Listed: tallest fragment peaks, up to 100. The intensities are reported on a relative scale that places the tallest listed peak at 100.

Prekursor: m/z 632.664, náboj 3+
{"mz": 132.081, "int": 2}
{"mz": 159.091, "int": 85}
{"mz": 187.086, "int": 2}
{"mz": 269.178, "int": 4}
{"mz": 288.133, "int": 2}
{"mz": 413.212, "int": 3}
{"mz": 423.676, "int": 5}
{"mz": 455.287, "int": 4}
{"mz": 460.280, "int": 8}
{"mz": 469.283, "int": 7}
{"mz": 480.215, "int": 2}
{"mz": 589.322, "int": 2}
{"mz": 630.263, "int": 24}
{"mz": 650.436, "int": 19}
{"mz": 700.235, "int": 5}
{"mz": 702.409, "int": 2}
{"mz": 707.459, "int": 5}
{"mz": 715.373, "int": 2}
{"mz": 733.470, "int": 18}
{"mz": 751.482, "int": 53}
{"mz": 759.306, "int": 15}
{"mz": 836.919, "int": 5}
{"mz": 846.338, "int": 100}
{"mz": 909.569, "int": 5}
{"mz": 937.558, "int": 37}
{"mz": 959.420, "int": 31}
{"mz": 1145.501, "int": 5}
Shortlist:
* GIRLPLTWLSEGC[Carbamidomethyl]HEK [0.99]
Modifications: carbamidomethylation on C13
Chemical formula: C84H134N24O24S
Calculated monoisotopic mass: 1894.9724 Da
Explained intensity: 93%
Backbone bonds with an ion: 8 of 15
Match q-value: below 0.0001
From protein: 4-hydroxy-tetrahydrodipicolinate synthase (dapA, Q88NH2)
Residues: 268-283
Protein's organism: Pseudomonas putida
Matched peaks: y(7) at 846.338; imm W at 159.091; b(7) at 751.482; b(8) at 937.558; y(8) at 959.420; y(5) at 630.263; b(6) at 650.436; b(7)-H2O at 733.470; y(6) at 759.306; b(8)-H2O^2+ at 460.280; b(8)^2+ at 469.283; a(8) at 909.569; y(7)^2+ at 423.676; y(9) at 1145.501; b(5)^2+ at 269.178; y(3) at 413.212; int TW at 288.133; y(8)^2+ at 480.215

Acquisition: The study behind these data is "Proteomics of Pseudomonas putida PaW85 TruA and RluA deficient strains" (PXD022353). Species: Pseudomonas putida KT2440. Recorded for this sample: strain: PaW85 (KT2440 isogenic); material: whole cells; genotype: truA deletion; medium: M9 glucose + casamino acids; time: mid-log phase. Digestion of the proteins employed trypsin. MS instrument: LTQ Orbitrap XL.